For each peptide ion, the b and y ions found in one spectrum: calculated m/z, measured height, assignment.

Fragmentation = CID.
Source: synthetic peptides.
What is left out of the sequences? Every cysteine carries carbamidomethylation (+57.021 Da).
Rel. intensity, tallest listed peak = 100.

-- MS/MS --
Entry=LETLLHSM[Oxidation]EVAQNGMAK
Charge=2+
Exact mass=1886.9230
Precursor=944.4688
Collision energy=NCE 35
(406.21, 11) (y4);(457.27, 11) (b4);(520.25, 22) (y5);(570.35, 11) (b5);
(648.31, 22) (y6);(659.80, 61) (y12^2+);(707.41, 72) (b6);(716.34, 39) (y13^2+);
(719.35, 72) (y7);(741.87, 6) (b13^2+);(770.38, 22) (b14^2+);(772.88, 56) (y14^2+);
(794.44, 22) (b7);(818.42, 39) (y8);(823.41, 72) (y15^2+);(835.90, 6) (b15^2+);
(871.42, 11) (b16^2+);(887.93, 11) (y16^2+);(1070.52, 17) (b9);(1094.50, 22) (y10);
(1169.59, 67) (b10);(1181.53, 100) (y11);(1240.62, 33) (b11);(1318.59, 94) (y12);
(1368.68, 39) (b12);(1431.67, 17) (y13);(1482.73, 6) (b13);(1670.79, 11) (b15);
(1741.82, 17) (b16)

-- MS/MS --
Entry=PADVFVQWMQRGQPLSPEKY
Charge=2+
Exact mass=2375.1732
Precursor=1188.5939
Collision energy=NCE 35
(383.19, 2) (b4);(530.26, 4) (b5);(536.27, 30) (y4);(623.30, 19) (y5);
(629.33, 5) (b6);(679.84, 1) (b11^2+);(736.39, 2) (y6);(757.39, 5) (b7);
(772.38, 5) (b13^2+);(833.44, 72) (y7);(874.43, 2) (y14^2+);(877.45, 4) (b15^2+);
(920.96, 1) (b16^2+);(923.97, 6) (y15^2+);(943.47, 7) (b8);(961.50, 6) (y8);
(997.50, 10) (y16^2+);(1018.52, 14) (y9);(1034.01, 6) (b18^2+);(1047.04, 68) (y17^2+);
(1074.51, 5) (b9);(1098.06, 6) (b19^2+);(1104.55, 14) (y18^2+);(1140.07, 6) (y19^2+);
(1174.62, 7) (y10);(1202.57, 1) (b10);(1302.68, 10) (y11);(1358.67, 17) (b11);
(1415.69, 9) (b12);(1433.72, 16) (y12);(1543.75, 100) (b13);(1619.80, 16) (y13);
(1640.80, 2) (b14);(1747.86, 10) (y14);(1753.88, 32) (b15);(1840.92, 46) (b16);
(1846.93, 4) (y15);(1994.00, 1) (y16)

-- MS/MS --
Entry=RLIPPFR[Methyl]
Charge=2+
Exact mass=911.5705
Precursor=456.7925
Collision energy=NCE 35
(189.13, 61) (y1);(240.67, 10) (b4^2+);(265.66, 6) (y4^2+);(270.19, 6) (b2);
(289.19, 4) (b5^2+);(322.20, 1) (y5^2+);(336.20, 2) (y2);(378.74, 1) (y6^2+);
(383.28, 59) (b3);(433.26, 10) (y3);(480.33, 5) (b4);(530.31, 71) (y4);
(577.38, 3) (b5);(643.39, 30) (y5);(724.45, 100) (b6);(756.48, 49) (y6)

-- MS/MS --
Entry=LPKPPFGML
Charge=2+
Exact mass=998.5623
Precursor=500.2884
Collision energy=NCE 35
(211.14, 4) (b2);(263.14, 1) (y2);(339.24, 5) (b3);(340.71, 1) (b6^2+);
(369.22, 3) (b7^2+);(395.22, 3) (y7^2+);(434.74, 23) (b8^2+);(436.29, 1) (b4);
(443.75, 100) (y8^2+);(467.23, 1) (y4);(661.34, 15) (y6);(680.41, 2) (b6);
(737.43, 3) (b7);(789.43, 15) (y7);(868.47, 8) (b8);(886.49, 12) (y8)